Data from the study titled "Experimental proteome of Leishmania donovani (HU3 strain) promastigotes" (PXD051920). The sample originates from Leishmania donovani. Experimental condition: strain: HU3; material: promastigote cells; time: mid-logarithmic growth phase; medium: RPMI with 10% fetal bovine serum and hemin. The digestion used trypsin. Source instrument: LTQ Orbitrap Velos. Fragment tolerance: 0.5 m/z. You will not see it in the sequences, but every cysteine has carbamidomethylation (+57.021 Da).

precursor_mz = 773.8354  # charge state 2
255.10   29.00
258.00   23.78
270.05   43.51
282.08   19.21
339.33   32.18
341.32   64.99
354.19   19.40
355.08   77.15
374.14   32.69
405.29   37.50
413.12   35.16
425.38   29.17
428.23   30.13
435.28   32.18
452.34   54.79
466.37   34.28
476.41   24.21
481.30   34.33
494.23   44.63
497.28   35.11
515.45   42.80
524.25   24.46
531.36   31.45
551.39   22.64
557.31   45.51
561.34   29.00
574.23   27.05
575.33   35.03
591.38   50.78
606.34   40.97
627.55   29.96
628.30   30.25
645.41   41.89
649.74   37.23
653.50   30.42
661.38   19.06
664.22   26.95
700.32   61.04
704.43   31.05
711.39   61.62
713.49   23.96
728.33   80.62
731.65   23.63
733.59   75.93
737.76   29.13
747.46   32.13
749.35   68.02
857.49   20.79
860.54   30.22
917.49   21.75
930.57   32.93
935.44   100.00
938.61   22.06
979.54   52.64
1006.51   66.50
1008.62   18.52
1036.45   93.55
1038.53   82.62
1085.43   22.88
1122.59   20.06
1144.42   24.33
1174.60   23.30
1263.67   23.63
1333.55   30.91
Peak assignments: y10 1036.45 | y9 979.54 | y5 591.38 | b4-NH3 494.23 | b3 374.14 | y12 1333.55 | y5-NH3 574.23 | b10 1085.43 | b5-NH3 551.39 | b9-H2O 938.61 | b8 857.49
Leading candidate: NVCHGSDSVESAER, 90%
Mods: only the fixed ones
Calculated mass: 1545.6478 Da
Matched intensity: 17%
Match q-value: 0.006
Measured neutral mass: 1545.656 Da
Stretches of unproven order: N1-V2, S6-S8, S11-R14